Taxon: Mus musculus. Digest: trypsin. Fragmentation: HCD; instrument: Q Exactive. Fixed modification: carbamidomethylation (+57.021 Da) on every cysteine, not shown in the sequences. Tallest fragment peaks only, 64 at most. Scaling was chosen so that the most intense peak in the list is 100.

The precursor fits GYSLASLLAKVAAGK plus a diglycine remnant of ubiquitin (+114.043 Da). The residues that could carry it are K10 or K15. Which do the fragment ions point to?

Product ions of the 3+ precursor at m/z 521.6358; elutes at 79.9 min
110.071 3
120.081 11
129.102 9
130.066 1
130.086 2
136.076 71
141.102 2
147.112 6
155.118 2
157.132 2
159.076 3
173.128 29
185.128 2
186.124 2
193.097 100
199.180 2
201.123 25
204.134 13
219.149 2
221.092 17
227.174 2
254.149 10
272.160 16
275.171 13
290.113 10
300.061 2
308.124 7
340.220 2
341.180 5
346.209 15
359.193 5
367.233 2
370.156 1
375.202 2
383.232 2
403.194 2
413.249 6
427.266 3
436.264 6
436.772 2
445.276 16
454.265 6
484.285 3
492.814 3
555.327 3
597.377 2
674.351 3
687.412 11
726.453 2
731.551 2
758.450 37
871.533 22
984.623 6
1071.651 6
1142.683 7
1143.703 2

The site is K10, and the peptide is written GYSLASLLAK[GG]VAAGK. Placement on K10 fits y3 at 275.171, y4 at 346.209 and y5 at 445.276; placement on K15 does not.

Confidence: 99%
Annotation: 193.10 -> a2 | 136.08 -> immonium Y | 758.45 -> y7 | 173.13 -> int. SL-CO | 201.12 -> int. SL | 871.53 -> y8 | 221.09 -> b2 | 445.28 -> y5 | 272.16 -> int. SLA | 346.21 -> y4 | 275.17 -> y3 | 204.13 -> y2 | 687.41 -> y6 | 254.15 -> int. SLA-H2O | 290.11 -> b3-H2O | 129.10 -> y1-H2O | 308.12 -> b3 | 1142.68 -> y11 | 413.25 -> int. AK[GG]V | 984.62 -> y9 | 1071.65 -> y10 | 147.11 -> y1 | 359.19 -> int. SLAS | 484.29 -> int. AK[GG]VA | 427.27 -> int. LAK[GG] | 492.81 -> y9 2+ | 674.35 -> b7-H2O | 159.08 -> int. AS | 186.12 -> y2-H2O | 227.17 -> int. LL | 199.18 -> int. LL-CO | 157.13 -> int. LA-CO | 403.19 -> b4-H2O | 185.13 -> int. LA | 130.09 -> y1-NH3